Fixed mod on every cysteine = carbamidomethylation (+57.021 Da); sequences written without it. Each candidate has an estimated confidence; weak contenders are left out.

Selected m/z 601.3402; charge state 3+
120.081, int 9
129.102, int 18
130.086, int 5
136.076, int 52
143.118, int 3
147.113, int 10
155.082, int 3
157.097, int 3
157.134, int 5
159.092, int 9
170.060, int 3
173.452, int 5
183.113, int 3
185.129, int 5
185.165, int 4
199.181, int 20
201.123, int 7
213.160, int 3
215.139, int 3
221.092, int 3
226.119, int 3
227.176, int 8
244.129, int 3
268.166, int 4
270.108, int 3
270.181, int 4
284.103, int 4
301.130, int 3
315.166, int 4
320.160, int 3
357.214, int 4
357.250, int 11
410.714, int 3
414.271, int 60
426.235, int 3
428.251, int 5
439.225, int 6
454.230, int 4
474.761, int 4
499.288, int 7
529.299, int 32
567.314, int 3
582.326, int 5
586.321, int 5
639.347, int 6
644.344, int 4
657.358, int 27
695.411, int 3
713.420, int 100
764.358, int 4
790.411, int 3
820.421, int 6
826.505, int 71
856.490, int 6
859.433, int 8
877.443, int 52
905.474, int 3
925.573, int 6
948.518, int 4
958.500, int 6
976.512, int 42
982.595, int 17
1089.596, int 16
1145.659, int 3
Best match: DKALASAYGVLIADGPLK - 99%
PTMs: none
Monoisotopic mass: 1800.9985 Da
Backbone bonds with an ion: 14 of 17
Protein: Thiol peroxidase (tpx, A0AA86E3E9)
Taxon: Sulfurospirillum multivorans
Observed mass: 1800.999 Da
Residues whose order the peaks leave open: D1-K2, I12-A13, P16-L17
Peak annotations: y1-H2O at 129.102, y1-NH3 at 130.086, imm(Y) at 136.076, y1 at 147.113, int. GP at 155.082, int. GV at 157.097, int. AL-CO at 157.134, int. AL at 185.129, int. VL-CO at 185.165, int. LI-CO at 199.181, int. VL at 213.160, int. YG at 221.092, b2-H2O at 226.119, int. LI at 227.176, b2 at 244.129, int. GPL at 268.166, int. DGP at 270.108, int. GVL at 270.181, b3 at 315.166, int. YGV at 320.160, y7++ at 357.214, y3 at 357.250, b8++ at 410.714, y4 at 414.271, b4 at 428.251, b9++ at 439.225, b5 at 499.288, y5 at 529.299, y6-H2O at 582.326, b6 at 586.321, b7-H2O at 639.347, b7 at 657.358, y7-H2O at 695.411, y7 at 713.420, b8 at 820.421, y8 at 826.505, b9-H2O at 859.433, b9 at 877.443, y9 at 925.573, a10 at 948.518, b10-H2O at 958.500, b10 at 976.512, y10 at 982.595, b11 at 1089.596, y11 at 1145.659

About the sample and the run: Organisms in this study: Sulfurospirillum multivorans and Sulfurospirillum cavolei NBRC 109482. Cleaved with trypsin. The mass spectrometer used was Orbitrap Fusion, with HCD as the fragmentation method.